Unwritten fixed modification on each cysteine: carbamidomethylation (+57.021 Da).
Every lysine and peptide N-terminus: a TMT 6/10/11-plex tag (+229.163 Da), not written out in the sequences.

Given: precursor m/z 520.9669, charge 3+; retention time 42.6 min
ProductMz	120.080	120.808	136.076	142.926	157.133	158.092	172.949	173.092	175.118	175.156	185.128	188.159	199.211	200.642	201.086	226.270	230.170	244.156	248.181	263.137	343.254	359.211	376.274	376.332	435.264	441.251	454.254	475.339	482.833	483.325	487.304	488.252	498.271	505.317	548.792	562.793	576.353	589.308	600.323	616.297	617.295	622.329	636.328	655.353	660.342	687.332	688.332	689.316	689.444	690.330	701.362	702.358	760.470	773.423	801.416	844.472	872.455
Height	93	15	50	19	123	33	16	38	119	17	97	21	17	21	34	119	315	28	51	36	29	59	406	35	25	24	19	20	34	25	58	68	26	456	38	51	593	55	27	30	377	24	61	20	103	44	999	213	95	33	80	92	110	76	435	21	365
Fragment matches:
y1 +K: 376.274
y2 +E: 505.317
y3 +A: 576.353
y4 +L: 689.444
y5 +A: 760.470
b1 +E: 359.211
b2 +E: 488.252
b3 +E: 617.295
b4 +A: 688.332
b5 +I: 801.416
b6 +A: 872.455
y2-H2O: 487.304
y2-H2O++: 244.156
a3: 589.308
a4: 660.342
a5: 773.423
AI-CO internal: 157.133
EA-CO internal: 173.092
AI internal: 185.128
EA internal: 201.086
tag ion: 230.170
Rank 1: EEEAIALAEK
Reliability: 0.99
Monoisotopic mass: 1559.8812 Da
Mass error: -1.5 ppm
Backbone bonds with an ion: 9 of 9
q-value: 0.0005
Source protein: Ras-related protein Rab-27A (RAB27A, P51159)
Protein's organism: Homo sapiens
Neutral mass: 1559.879 Da
Order taken from the database: none

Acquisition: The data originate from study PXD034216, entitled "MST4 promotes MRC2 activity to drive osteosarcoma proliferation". Organism of origin: Homo sapiens. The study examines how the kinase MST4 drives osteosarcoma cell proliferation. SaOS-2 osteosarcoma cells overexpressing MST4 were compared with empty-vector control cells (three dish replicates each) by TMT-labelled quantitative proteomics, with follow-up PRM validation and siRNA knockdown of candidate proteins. Sample details: strain: SaOS-2; material: osteosarcoma cells; tmt mix: MST4 overexpression and empty vector control, three replicates each. Peptides were generated by digestion with trypsin. MS2 spectra: HCD, acquired on Orbitrap Fusion.